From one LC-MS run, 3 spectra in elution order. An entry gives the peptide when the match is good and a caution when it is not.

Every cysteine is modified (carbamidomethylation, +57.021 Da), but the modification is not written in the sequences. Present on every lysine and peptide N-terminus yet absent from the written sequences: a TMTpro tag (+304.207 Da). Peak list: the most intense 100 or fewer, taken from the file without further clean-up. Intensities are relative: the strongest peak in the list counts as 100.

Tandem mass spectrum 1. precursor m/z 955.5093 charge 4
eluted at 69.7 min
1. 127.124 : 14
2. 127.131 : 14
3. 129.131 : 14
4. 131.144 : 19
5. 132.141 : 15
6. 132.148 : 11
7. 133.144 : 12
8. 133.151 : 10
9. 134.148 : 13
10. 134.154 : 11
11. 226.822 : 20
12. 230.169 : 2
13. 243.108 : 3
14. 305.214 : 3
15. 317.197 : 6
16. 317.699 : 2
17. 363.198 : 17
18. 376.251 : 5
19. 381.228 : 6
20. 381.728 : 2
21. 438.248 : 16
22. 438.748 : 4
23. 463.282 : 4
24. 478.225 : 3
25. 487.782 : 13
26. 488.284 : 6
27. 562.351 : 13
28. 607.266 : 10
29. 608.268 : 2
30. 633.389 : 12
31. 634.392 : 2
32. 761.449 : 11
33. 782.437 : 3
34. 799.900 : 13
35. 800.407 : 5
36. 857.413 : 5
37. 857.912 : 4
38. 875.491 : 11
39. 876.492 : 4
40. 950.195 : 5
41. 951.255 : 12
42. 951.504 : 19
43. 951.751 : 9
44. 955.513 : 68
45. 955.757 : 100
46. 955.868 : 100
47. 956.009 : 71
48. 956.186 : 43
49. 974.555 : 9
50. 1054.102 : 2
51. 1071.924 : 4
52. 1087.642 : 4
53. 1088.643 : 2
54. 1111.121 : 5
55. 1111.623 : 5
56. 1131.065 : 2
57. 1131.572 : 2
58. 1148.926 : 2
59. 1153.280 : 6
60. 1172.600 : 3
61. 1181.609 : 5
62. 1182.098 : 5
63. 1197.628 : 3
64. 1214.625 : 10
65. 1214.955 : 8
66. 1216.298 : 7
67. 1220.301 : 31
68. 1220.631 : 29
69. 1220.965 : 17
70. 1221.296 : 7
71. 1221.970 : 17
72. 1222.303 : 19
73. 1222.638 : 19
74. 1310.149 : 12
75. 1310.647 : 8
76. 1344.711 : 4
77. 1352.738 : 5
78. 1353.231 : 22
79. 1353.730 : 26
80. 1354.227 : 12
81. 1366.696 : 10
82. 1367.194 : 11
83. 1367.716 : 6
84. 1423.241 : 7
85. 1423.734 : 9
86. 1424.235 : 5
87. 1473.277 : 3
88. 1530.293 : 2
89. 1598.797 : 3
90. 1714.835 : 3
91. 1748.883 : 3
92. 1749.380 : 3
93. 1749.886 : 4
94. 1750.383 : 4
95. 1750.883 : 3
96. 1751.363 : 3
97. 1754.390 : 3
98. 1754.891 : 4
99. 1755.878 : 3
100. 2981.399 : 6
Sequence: ASVAQNVILNE[Methyl]TKDDATGNKTDEDSTR
Estimated confidence: 0.85
Alternative assignments: something else (prob. 0.15)
Protein's organism: Bdellovibrio bacteriovorus
Assignments:
ion	m/z
reporter ion	127.124
reporter ion	127.131
reporter ion	129.131
reporter ion	131.144
reporter ion	132.141
reporter ion	132.148
reporter ion	133.144
reporter ion	133.151
reporter ion	134.148
reporter ion	134.154
int QN	243.108
whole tag	305.214
y3	363.198
b1	376.251
b2	463.282
y4	478.225
b3	562.351
y5	607.266
y5 13C	608.268
b4	633.389
b4 13C	634.392
b5	761.449
y12++	799.900
y12++ 13C	800.407
y13++	857.413
y13++ 13C	857.912
b6	875.491
b6 13C	876.492
parent-NH3++++	951.255
parent-NH3++++ 13C	951.504
parent-NH3++++ 13C2	951.751
parent++++	955.513
parent++++ 13C	955.757
parent++++ 13C2	956.009
b7	974.555
b8	1087.642
b8 13C	1088.643
b15++	1111.121
b15++ 13C	1111.623
y15++	1131.065
y15++ 13C	1131.572
y16-H2O++	1172.600
y16++	1181.609
y18++	1310.149
y18++ 13C	1310.647
y19++	1366.696
y19++ 13C	1367.194
y20++	1423.241
y20++ 13C	1423.734
y20++ 13C2	1424.235
y12	1598.797

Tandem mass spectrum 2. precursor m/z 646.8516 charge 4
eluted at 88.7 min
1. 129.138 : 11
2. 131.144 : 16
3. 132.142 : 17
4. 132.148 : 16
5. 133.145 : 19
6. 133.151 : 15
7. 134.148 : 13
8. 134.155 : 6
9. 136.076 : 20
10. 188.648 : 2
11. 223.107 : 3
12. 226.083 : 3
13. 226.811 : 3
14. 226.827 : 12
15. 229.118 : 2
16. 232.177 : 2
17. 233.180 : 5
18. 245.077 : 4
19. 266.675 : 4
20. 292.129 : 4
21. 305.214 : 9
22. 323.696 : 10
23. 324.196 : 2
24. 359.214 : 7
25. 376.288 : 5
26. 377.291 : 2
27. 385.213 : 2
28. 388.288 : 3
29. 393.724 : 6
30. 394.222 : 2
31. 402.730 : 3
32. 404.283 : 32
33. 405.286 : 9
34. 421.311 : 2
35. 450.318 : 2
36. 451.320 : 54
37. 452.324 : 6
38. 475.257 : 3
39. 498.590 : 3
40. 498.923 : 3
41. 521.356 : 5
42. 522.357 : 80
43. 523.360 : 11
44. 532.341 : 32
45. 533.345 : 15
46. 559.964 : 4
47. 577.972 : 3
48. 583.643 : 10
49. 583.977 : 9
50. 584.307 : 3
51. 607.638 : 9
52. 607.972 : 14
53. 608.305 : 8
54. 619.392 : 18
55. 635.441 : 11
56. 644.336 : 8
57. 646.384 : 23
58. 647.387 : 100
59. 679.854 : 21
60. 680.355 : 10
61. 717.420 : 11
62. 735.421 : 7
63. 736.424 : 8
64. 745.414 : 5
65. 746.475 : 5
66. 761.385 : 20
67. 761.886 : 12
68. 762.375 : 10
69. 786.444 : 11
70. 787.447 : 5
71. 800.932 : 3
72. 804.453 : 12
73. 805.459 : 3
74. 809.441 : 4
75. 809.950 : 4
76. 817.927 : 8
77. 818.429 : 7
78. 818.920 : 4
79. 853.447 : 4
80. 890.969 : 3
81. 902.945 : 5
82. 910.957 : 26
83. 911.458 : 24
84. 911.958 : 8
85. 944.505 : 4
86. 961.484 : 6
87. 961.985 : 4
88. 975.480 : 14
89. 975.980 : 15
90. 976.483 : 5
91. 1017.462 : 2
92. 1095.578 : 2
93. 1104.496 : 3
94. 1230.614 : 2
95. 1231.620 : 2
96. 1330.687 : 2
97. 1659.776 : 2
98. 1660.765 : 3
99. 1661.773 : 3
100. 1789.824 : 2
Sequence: VQNASYQVAAYLADEIAK with a sodium ion in place of a proton (+21.982 Da) (unlocalised)
Estimated confidence: 0.90
Assignments:
ion	m/z
reporter ion	129.138
reporter ion	131.144
reporter ion	132.142
reporter ion	132.148
reporter ion	133.145
reporter ion	133.151
reporter ion	134.148
reporter ion	134.155
Imm-Y	136.076
int YQ	292.129
whole tag	305.214
a1	376.288
a1 13C	377.291
b1	404.283
b1 13C	405.286
y1	451.320
y1 13C	452.324
y2	522.357
y2 13C	523.360
b2	532.341
b2 13C	533.345
y3	635.441
b4	717.420
y11++	745.414
y4-H2O	746.475
b5-H2O	786.444
b5-H2O 13C	787.447
y12-NH3++	800.932
b5	804.453
b5 13C	805.459
y12++	809.441
y12++ 13C	809.950
y13++	890.969
b7	1095.578

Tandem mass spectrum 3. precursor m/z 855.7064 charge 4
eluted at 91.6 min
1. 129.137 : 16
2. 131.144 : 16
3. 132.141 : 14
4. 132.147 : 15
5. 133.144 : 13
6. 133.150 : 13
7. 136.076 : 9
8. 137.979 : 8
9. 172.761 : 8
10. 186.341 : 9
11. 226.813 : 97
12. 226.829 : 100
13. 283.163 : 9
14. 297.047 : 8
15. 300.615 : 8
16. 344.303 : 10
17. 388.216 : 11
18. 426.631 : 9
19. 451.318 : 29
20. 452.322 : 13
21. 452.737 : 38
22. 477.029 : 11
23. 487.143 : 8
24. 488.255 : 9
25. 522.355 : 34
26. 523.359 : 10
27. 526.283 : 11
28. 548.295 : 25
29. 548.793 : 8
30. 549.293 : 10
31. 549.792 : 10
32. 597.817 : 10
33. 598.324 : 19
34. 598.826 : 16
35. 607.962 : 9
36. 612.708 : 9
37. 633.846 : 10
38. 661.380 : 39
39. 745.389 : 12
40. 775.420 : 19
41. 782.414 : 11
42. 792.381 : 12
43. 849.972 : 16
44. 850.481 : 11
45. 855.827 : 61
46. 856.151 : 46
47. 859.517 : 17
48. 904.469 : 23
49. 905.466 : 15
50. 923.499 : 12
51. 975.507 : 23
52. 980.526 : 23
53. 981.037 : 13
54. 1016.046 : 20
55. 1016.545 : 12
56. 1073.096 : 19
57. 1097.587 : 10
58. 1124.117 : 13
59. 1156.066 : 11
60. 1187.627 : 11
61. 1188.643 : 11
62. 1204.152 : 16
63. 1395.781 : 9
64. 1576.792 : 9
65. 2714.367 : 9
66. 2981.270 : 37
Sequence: NELNEAAETLANFLKDDAN[Deamidated]IHAIQR
Estimated confidence: 0.45
Alternative assignments: NELNEAAETLANFLKDDANIHAIQ[Deamidated]R (prob. 0.35); something else (prob. 0.20)
The site of the modification is ambiguous.
Assignments, taking the likeliest candidate:
ion	m/z
reporter ion	129.137
reporter ion	131.144
reporter ion	132.141
reporter ion	132.147
reporter ion	133.144
reporter ion	133.150
b2	548.295
b2 13C	549.293
b3	661.380
b4	775.420
y12++	849.972
b5	904.469
b5 13C	905.466
y8	923.499
b6	975.507
y14++	980.526
y15++	1016.046
y15++ 13C	1016.545
y18++	1187.627

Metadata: Digest: trypsin. Spectra from Orbitrap Fusion Lumos.